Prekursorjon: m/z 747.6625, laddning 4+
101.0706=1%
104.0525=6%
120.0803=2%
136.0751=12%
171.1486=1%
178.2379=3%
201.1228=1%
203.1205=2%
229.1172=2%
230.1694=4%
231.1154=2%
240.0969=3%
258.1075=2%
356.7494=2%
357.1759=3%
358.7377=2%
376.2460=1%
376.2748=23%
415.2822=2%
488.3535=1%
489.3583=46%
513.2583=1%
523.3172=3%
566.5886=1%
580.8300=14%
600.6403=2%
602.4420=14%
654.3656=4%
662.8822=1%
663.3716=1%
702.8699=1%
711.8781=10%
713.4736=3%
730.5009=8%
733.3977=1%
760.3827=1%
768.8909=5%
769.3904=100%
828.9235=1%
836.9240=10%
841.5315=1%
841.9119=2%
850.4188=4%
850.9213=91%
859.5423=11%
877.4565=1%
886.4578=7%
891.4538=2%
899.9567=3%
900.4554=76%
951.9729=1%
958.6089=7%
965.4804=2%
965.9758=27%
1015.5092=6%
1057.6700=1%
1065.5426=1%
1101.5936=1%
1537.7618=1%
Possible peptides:
#1 (tmt)-K(tmt)ELSEDFDDYVMVVEQIIK(tmt): firm
Precursor error: +0.9 ppm; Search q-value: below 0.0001; Protein match: Complement C3 (C3, A0ABI8ASK7); Location: 1630-1648; Taxon: Felis catus; Measured neutral mass: 2986.621 Da
Annotation:
imm. Q	101.07
imm. M	104.05
imm. F	120.08
imm. Y	136.08
int(LS)	201.12
int(VM-CO)	203.12
int(VE)	229.12
tag ion	230.17
int(VM)	231.12
int(EQ-H2O)	240.10
int(EQ)	258.11
int(VEQ)	357.18
b2++	358.74
y1	376.27
b3++	415.28
y2	489.36
b5++	523.32
b6++	580.83
y3	602.44
b7++	654.37
b8-H2O++	702.87
b8++	711.88
y4-NH3	713.47
y4	730.50
b9-H2O++	760.38
b9++	769.39
y5-H2O	841.53
b10-H2O++	841.91
b10++	850.92
y5	859.54
b11-H2O++	891.45
b11++	900.46
y6	958.61
b12++	965.98
b13++	1015.51
y7	1057.67
b9	1537.76

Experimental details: In terms of species, the sample is from Felis catus. The study profiles metabolic reprogramming in the kidneys of domestic cats with spontaneous chronic kidney disease, comparing healthy controls, early-stage (IRIS 1/2) and late-stage (IRIS 3/4) CKD. Renal cortex and medulla proteomes were measured with TMT 6-plex multiplexing, with pooled reference channels in every set, alongside serum metabolomics and tissue RNA-seq. Recorded for this sample: material: kidney cortex. For digestion, trypsin was used. The data come from Orbitrap Fusion Lumos.